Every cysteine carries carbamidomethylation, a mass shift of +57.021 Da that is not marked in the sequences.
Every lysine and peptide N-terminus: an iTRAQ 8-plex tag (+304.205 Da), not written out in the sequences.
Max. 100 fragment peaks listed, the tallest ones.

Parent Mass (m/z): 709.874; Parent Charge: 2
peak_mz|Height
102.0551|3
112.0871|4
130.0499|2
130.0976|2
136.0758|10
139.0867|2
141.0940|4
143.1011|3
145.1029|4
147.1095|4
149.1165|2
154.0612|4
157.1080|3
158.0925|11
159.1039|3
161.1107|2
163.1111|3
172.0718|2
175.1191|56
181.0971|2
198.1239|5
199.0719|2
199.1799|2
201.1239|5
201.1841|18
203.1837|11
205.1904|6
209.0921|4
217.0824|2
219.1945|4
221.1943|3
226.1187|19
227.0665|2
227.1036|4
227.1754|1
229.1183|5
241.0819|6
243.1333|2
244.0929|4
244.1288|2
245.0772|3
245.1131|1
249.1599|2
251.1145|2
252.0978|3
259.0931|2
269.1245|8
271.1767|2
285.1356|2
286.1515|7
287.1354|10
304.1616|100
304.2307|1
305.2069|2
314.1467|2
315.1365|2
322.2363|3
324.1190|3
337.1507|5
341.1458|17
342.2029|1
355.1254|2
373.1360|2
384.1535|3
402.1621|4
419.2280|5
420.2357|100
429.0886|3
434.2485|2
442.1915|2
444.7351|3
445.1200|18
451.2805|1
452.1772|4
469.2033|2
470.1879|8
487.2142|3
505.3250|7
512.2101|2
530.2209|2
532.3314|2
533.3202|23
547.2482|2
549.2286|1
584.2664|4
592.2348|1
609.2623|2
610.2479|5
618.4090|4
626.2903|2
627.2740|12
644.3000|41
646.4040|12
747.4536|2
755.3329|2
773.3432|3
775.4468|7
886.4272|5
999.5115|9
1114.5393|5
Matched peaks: y1+ +R at 175.1191, y2+ +E at 304.1616, y4+ +QD at 547.2482, y5+ +P at 644.3000, y6+ +E at 773.3432, y7+ +L at 886.4272, y8+ +I at 999.5115, b1+ +D at 420.2357, b2+ +I at 533.3202, b3+ +L at 646.4040, b4+ +E at 775.4468, y1-H2O+ at 157.1080, y1-NH3+ at 158.0925, y2-H2O+ at 286.1515, y2-NH3+ at 287.1354, y3-NH3+ at 402.1621, y4-NH3+ at 530.2209, y5-H2O+ at 626.2903, y5-NH3+ at 627.2740, y6-H2O+ at 755.3329, a2+ at 505.3250, a3+ at 618.4090, a4+ at 747.4536, internal PQ-CO at 198.1239, internal IL-CO at 199.1799, internal EP-H2O at 209.0921, internal DE-CO at 217.0824, internal PQ at 226.1187, internal DE-H2O at 227.0665, internal EP at 227.1036, internal IL at 227.1754, internal LE at 243.1333, internal QD at 244.0929, internal DE at 245.0772, internal PQD at 341.1458, internal QDE-H2O at 355.1254, internal QDE at 373.1360, internal EPQD at 470.1879, immonium E at 102.0551, immonium R-NH3 at 112.0871
Proposed peptide: DILEPQDER - confident, 99%
Modified residues: only the fixed ones
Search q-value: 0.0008
Source protein: Lipopolysaccharide-responsive and beige-like anchor protein (Lrba, A0A0G2JYR4)
Observed mass: 1417.733 Da
Residues the ladder does not order: Q6-D7

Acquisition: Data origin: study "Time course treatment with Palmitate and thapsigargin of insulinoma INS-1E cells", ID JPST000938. Sample origin: Rattus rattus. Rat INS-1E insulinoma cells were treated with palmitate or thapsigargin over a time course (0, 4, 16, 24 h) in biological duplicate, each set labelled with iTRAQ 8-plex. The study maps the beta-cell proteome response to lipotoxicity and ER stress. The digest was prepared with trypsin. The mass spectrometer used was LTQ Orbitrap Velos, with HCD as the fragmentation method.